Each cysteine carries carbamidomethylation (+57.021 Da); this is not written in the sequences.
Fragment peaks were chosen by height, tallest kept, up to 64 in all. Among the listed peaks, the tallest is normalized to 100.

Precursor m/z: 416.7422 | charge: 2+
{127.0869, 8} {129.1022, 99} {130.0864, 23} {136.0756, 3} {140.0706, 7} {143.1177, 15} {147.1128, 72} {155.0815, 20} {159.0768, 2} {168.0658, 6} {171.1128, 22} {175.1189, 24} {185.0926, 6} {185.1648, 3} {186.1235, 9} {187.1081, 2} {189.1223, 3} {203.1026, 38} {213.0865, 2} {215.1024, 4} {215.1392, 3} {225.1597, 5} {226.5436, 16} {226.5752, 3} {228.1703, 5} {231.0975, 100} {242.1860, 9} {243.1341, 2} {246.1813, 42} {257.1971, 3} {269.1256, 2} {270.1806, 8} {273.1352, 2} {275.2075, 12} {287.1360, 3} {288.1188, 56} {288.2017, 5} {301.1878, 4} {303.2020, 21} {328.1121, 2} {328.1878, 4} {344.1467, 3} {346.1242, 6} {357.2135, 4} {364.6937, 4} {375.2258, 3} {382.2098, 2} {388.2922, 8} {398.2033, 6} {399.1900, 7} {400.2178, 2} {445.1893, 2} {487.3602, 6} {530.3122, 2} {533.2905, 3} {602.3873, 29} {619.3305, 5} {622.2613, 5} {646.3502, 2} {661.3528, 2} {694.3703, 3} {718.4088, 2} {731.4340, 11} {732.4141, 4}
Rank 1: TEDVLKK (firm)
Mods: none
Formula: C36H65N9O13
Theoretical neutral mass: 831.4702 Da
Bond coverage: 6 of 6
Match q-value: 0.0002
From protein: Glycine--tRNA ligase beta subunit (glyS, H9UCQ5)
Protein's organism: Fervidobacterium pennivorans
Ion assignments: 231.0975 b_2, 129.1022 y_1-H2O, 147.1128 y_1, 203.1026 a_2, 602.3873 y_5, 130.0864 y_1-NH3, 275.2075 y_2, 731.4340 y_6, 388.2922 y_3, 346.1242 b_3, 487.3602 y_4, 357.2135 y_6-H2O^2, 328.1878 int DVL, 257.1971 y_2-H2O, 344.1467 int EDV, 328.1121 b_3-H2O, 445.1893 b_4, 213.0865 b_2-H2O

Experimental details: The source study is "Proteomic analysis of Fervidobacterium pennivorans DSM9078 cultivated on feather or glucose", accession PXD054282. The sample is from Fervidobacterium pennivorans DSM 9078. Recorded for this sample: strain: DSM 9078; genome: CP003260. Digestion: trypsin. MS used: Orbitrap Exploris 480.